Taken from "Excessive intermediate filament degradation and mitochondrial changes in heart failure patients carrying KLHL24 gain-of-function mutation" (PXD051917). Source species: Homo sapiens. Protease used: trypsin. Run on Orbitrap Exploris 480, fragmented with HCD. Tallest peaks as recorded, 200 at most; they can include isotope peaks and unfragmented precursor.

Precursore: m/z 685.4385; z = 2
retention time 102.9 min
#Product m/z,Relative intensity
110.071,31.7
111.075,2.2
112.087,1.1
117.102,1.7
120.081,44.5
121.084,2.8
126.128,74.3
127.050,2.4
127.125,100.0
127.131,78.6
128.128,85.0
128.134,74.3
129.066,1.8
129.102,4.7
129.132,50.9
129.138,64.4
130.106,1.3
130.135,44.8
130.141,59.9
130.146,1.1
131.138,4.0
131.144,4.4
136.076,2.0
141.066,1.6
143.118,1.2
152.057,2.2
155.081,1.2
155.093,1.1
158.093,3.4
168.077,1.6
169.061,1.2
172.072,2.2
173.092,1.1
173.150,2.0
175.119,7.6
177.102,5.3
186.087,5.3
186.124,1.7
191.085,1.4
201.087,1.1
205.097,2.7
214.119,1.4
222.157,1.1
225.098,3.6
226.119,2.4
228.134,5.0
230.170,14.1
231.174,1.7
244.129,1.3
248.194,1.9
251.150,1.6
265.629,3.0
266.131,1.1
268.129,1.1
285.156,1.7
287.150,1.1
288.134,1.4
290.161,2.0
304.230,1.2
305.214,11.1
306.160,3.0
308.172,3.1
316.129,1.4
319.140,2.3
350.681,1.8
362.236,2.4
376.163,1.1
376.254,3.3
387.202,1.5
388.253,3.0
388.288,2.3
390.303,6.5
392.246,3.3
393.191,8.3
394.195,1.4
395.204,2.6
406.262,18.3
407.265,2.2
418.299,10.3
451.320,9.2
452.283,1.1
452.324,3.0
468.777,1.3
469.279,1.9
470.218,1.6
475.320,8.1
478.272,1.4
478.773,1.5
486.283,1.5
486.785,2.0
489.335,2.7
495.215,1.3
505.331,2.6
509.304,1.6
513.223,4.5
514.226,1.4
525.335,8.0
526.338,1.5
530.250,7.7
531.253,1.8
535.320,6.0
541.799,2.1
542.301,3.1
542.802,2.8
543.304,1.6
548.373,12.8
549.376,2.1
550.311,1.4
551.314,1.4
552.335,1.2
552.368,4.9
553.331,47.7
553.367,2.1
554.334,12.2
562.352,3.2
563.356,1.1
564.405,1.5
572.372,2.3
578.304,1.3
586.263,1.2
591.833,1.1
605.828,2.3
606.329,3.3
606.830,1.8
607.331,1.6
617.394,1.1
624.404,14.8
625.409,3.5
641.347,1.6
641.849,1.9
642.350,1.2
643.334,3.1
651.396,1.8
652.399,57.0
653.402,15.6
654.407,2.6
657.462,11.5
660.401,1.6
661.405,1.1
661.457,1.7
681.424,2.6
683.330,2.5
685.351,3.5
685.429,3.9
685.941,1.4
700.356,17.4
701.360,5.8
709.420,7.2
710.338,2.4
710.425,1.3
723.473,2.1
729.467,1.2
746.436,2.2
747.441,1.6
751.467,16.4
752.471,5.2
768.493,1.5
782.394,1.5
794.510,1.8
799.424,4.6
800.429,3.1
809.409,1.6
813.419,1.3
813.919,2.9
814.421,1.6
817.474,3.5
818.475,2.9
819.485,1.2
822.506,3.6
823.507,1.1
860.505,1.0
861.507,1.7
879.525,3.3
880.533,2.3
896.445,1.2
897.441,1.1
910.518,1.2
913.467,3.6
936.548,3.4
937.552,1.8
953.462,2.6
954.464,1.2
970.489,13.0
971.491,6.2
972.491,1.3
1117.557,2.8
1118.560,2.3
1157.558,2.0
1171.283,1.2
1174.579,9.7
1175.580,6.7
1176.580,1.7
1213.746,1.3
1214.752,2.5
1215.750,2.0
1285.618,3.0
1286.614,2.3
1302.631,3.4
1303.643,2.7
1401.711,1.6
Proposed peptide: [TMTpro]-SLGFLPK[TMTpro]
Posterior probability: 0.75
Competing matches: [TMTpro]-SLGFIPK[TMTpro] - 0.15
Leucine and isoleucine cannot be told apart here.
Observed mass: 1368.862 Da
Ions assigned, taking the likeliest candidate: y1 451.32, y2 548.37, y3 661.46, b1 392.25, b2 505.33, b3 562.35, b4 709.42, b5 822.51, a4 681.42, a5 794.51, Imm-F 120.08, tag ion 305.21, tag reporter 126.13, tag reporter 127.13, tag reporter 127.13, tag reporter 128.13, tag reporter 128.13, tag reporter 129.13, tag reporter 129.14, tag reporter 130.14, tag reporter 130.14, tag reporter 130.15, tag reporter 131.14, tag reporter 131.14, Imm-F isotope 121.08, y1 isotope 452.32, y2 isotope 549.38, b3 isotope 563.36, b4 isotope 710.43, b5 isotope 823.51